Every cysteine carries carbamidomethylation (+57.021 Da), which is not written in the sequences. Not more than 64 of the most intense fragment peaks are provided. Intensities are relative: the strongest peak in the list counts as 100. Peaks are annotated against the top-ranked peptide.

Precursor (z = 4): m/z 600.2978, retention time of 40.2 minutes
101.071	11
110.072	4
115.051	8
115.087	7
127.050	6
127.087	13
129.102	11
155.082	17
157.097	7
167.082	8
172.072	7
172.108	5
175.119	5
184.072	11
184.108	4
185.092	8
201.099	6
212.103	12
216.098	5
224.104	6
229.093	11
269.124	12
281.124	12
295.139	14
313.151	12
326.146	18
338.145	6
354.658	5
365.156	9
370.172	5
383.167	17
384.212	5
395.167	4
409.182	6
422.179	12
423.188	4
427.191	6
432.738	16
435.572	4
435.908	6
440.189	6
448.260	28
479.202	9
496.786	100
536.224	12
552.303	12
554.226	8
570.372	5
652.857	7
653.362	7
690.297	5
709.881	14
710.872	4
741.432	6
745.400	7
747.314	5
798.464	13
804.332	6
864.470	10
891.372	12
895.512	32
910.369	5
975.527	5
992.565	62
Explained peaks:
101.071 Imm-Q
115.051 b2
127.087 internal GP-CO
129.102 y1-H2O
155.082 internal GP
157.097 internal PS-CO
167.082 internal PS-H2O
172.072 b3
185.092 internal PS
201.099 a4
212.103 internal GGP
216.098 internal SQ
229.093 b4
269.124 internal GGGP
295.139 internal PSQ-H2O
313.151 internal PSQ
326.146 b5
365.156 b6-H2O
370.172 internal GPSQ
383.167 b6
422.179 b7-H2O
427.191 internal PGGGSA
435.572 y14 3+
435.908 y14 3+ isotope
440.189 b7
448.260 y10 2+
479.202 b8-H2O
496.786 y11 2+
536.224 b9-H2O
552.303 y12-NH3 2+
554.226 b9
570.372 y5
652.857 y14 2+
653.362 y14 2+ isotope
690.297 b11-H2O
709.881 y16 2+
741.432 y8
745.400 y17 2+
747.314 b12-H2O
798.464 y9
804.332 b13-H2O
891.372 b14-H2O
895.512 y10
975.527 y11-NH3
992.565 y11
Best match: GGGGPGGGGPGGGSAGGPSQPPGGGGPGIRK
Chance of being right: 99%
Other possibilities: none close
Modified residues: none | Monoisotopic mass: 2397.1534 Da | Precursor mass error: +3.6 ppm | Matched intensity: 82% | Taxon: Homo sapiens | Neutral mass: 2397.162 Da | Order not shown by the fragments: P10-S14, P18-Q20, P27-K31

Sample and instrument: The study covers Escherichia coli and Homo sapiens. The enzyme used for digestion was trypsin. Fragmentation was carried out by HCD.